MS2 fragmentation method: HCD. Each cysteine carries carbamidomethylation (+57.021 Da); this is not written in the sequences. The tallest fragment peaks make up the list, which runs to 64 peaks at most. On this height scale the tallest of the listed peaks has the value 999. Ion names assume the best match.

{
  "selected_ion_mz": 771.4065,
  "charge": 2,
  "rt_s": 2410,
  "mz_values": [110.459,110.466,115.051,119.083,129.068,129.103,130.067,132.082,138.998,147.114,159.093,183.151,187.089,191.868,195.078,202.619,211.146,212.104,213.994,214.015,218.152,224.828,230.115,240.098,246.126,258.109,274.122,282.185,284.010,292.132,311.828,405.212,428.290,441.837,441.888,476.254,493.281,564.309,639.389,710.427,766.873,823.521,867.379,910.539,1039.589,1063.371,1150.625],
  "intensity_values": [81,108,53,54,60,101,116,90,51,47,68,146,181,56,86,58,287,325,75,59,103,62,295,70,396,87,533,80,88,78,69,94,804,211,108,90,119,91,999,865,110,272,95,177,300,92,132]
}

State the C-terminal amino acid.
K = lysine.

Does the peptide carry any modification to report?
No, none.

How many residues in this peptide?
Residues: 14.

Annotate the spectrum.
- 639.389: y6
- 710.427: y7
- 428.290: y4
- 274.122: b2
- 246.126: a2
- 212.104: int PN
- 1039.589: y10
- 230.115: int TQ
- 211.146: int PL
- 910.539: y9
- 183.151: int PL-CO
- 1150.625: y11-NH3
- 493.281: int PNPLA
- 218.152: y2
- 129.103: y1-H2O
- 258.109: int QE
- 282.185: int IAP
- 240.098: int QE-H2O
- 159.093: imm(W)
- 147.114: y1

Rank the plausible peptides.
SWTQESIAPNPLAK
P(correct): 0.99
Could also be: nothing close

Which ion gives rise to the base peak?
What appears at m/z 639.389 is y6, namely the last 6 residues (PNPLAK), charge 1+.